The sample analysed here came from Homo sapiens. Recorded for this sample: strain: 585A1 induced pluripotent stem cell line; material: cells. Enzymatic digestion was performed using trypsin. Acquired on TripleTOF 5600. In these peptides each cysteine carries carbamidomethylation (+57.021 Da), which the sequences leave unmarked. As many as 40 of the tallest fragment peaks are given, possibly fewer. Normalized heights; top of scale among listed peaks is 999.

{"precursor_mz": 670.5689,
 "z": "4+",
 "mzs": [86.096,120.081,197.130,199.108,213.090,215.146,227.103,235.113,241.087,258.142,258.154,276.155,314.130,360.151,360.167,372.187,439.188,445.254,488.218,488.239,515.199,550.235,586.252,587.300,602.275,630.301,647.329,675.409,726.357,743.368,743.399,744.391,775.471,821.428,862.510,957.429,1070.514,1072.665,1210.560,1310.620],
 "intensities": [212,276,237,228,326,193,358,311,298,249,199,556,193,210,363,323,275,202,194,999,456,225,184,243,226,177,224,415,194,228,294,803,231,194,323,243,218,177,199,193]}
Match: EIEPEPDFILWTGDDTPHVPDEK - 90%
PTMs: none
Formula: C121H175N27O42
Theoretical neutral mass: 2678.2388 Da
Precursor error: +2.9 ppm
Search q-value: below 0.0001
Protein: Acid sphingomyelinase-like phosphodiesterase 3b (SMPDL3B, Q92485)
Measured neutral mass: 2678.246 Da
Residues whose order the peaks leave open: E1-E3, P4-F8, L10-W11, T12-T16, P17-H18, P20-D21, E22-K23
Identified fragments:
imm L/I: 86.096
imm F: 120.081
y2-18: 258.142
y2: 276.155
b3: 372.187
internal PEPD: 439.188
y4: 488.239
internal PEPDF: 586.252
y5: 587.300
y7: 821.428
b8: 957.429
b9: 1070.514
y21-17^2: 1210.560
y12: 1310.620